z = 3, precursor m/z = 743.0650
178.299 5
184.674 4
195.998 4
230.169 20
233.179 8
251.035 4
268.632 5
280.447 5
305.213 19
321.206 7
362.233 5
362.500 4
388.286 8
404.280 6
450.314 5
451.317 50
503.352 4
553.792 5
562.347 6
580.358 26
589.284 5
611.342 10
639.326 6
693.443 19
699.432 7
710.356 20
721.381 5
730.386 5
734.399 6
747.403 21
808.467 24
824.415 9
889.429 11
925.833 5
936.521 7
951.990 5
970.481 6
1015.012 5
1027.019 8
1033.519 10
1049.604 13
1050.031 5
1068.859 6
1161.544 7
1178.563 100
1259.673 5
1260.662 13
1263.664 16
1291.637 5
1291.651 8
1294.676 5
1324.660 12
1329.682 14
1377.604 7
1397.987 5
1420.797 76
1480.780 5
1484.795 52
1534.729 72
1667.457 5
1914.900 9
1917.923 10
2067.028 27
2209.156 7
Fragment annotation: y1 (451.317), y2 (580.358), y3 (693.443), y4 (808.467), y5 (936.521), y6 (1049.604), y11 (1480.780), b1 (362.233), b5 (747.403), b10 (1178.563), b11 (1291.651), b12++ (710.356), b13 (1534.729), b14++ (824.415), y2-H2O (562.347), b10-NH3 (1161.544), cleaved tag (305.213)
Top hit: [TMTpro]-GGRGDTGSADIQDLEK[TMTpro], probability 99%
Molecular formula: C80[13C]14H157N23[15N]4O34
Theoretical neutral mass: 2226.1737 Da
Backbone bonds with an ion: 8 of 15
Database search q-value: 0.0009
Protein's organism: Mus musculus
Residues whose order the peaks leave open: G2-D5, T6-D10

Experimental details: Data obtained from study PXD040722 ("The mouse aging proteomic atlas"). The sample derives from Mus musculus. Conditions of this sample: strain: C57BL/6J; genotype: wild type; mixed in run: ages 6, 15, 24 and 30 months. Cleaved with trypsin. The mass spectrometer used for acquisition was Orbitrap Fusion Lumos.